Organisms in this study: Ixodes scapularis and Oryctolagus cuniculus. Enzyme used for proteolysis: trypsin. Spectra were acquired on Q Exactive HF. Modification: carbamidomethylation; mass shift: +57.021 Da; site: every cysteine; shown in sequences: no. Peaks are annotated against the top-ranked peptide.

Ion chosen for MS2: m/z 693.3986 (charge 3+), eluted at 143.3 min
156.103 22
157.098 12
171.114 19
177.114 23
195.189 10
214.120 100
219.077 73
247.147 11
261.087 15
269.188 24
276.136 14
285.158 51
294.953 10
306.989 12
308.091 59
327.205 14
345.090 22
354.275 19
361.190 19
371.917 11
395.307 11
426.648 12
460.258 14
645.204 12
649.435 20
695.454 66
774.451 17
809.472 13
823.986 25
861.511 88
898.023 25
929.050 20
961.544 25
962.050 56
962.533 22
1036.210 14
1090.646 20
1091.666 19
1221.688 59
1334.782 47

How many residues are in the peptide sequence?
Number of residues: 18.

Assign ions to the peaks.
- y5, 649.435
- y7 +PD, 861.511
- y9 +TK, 1090.646
- y10 +M, 1221.688
- y11 +L, 1334.782
- y13^2+ +NV, 774.451
- y14^2+ +V, 823.986
- y17^2+ +GAF, 961.544
- b1 +(+43.01)-I, 157.098
- b2 +G, 214.120
- b3 +A, 285.158
- internal-FV, 247.147
- internal-GAF, 276.136
- internal-NVL, 327.205
- internal-FVN, 361.190
- internal-FVNV, 460.258
- y17^2+ M+1, 962.050

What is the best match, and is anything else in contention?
{"(+43.01)-IGAFVNVLMTKPDLYLLK": 0.85}

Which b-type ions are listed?
b1, b2 and b3.

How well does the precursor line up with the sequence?
Calc. m/z 693.3955, error +4.5 ppm.